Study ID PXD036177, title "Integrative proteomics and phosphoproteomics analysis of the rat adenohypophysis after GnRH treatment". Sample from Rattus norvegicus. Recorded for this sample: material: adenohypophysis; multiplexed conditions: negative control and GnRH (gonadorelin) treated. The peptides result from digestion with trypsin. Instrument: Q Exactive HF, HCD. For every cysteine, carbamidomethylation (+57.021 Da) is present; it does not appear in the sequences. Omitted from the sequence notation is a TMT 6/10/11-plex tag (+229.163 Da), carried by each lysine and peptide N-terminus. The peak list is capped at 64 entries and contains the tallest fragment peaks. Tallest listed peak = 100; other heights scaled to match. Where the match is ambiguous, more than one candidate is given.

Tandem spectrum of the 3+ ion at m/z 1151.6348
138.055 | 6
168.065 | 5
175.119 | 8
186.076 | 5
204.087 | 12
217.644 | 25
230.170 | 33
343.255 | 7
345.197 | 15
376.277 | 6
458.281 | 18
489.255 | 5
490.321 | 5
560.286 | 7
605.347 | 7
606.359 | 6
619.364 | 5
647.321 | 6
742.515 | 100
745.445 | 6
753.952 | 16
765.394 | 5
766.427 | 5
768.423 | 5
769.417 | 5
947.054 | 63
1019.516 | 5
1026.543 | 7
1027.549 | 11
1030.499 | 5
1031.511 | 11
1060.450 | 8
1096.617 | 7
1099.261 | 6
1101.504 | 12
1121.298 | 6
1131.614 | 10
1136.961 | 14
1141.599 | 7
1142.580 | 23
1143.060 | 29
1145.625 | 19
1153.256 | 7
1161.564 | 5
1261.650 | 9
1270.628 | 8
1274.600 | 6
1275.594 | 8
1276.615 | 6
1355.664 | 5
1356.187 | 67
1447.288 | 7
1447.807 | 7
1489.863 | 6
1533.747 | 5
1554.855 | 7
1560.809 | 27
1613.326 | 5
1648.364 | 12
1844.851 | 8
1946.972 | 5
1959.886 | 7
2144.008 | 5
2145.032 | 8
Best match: DGSASGTTLLEALDCILPPTRPTDKPLR
Reliability: 90%
Not ruled out: n/a
Modified residues: only the fixed ones
Error: +2.2 ppm
Share of listed intensity explained: 52%
Bond coverage: 10 of 27
Measured neutral mass: 3451.883 Da
Stretches of unproven order: G2-S3, G6-L9, L10-E11, A12-D14, C15-L17, P18-D24, K25-L27
Peaks accounted for:
- 175.12: y1
- 230.17: tag ion
- 345.20: b1
- 489.26: b3
- 560.29: b4
- 647.32: b5
- 742.52: y4
- 745.45: y11-NH3^2+
- 753.95: y11^2+
- 947.05: y14^2+
- 1019.52: b9
- 1096.62: y17^2+
- 1145.63: parent-H2O^3+
- 1261.65: b11
- 1356.19: b24^2+
- 1447.29: y24^2+
- 1489.86: y11-NH3
- 1554.86: y27^2+
- 1560.81: b14
- 1946.97: b17
Likely interfering peptide: IDFYFDENPYFENK [z=2] - y1 376.28, b2 458.28, y2 490.32, b3 605.35, y3 619.36, y4 766.43, y6 1026.54